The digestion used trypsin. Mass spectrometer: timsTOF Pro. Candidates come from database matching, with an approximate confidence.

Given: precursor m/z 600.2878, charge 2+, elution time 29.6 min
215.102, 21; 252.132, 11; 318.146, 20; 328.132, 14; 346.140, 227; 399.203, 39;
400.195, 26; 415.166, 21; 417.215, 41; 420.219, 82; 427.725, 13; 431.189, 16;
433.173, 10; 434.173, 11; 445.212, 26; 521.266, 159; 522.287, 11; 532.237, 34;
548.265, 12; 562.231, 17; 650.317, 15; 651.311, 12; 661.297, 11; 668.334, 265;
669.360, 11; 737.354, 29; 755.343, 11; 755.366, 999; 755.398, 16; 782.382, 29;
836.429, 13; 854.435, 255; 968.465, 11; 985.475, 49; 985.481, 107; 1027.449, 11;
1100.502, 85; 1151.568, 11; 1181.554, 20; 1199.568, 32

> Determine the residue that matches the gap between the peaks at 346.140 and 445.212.
The interval measures 99.072 and matches valine (V), residue mass 99.068.

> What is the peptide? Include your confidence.
VDMVSFTGSTR
Probability correct: 99%

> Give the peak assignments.
* 215.10 = b2
* 252.13 = y5-H2O^2
* 318.15 = a3
* 328.13 = b3-H2O
* 346.14 = b3
* 417.22 = a4
* 420.22 = y4
* 427.73 = y8^2
* 433.17 = int DMVS
* 445.21 = b4
* 521.27 = y5
* 532.24 = b5
* 651.31 = y6-NH3
* 661.30 = b6-H2O
* 668.33 = y6
* 737.35 = y7-H2O
* 755.37 = y7
* 836.43 = y8-H2O
* 854.44 = y8
* 985.48 = y9
* 1100.50 = y10
* 1199.57 = prec

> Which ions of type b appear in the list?
b2, b3, b4 and b5.